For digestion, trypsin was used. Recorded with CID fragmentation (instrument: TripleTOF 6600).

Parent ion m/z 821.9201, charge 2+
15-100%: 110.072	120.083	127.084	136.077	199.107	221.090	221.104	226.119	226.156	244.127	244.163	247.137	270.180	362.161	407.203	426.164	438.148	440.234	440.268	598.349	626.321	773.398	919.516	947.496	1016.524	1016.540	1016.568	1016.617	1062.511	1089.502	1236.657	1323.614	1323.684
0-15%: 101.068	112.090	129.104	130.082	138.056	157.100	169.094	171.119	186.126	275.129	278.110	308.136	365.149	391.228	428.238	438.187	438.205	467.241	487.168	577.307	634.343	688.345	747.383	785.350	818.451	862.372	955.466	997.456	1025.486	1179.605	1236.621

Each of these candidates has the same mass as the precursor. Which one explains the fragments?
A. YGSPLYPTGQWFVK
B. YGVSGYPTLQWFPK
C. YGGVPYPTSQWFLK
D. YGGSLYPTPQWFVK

The answer is B. Looking at matched b and y ions, we get 1 for A, 10 for B, 2 for C and 3 for D.

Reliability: confident
Peak labels: y2+ 244.16; y3+ 391.23; y4+ 577.31; y6+ 818.45; y7+ 919.52; y8+ 1016.57; y9+ 1179.61; y10+ 1236.66; y11+ 1323.68; b2+ 221.09; y5-NH3+ 688.35; int GVS 244.13; int PTLQW 626.32; Q immonium 101.07; F immonium 120.08; Y immonium 136.08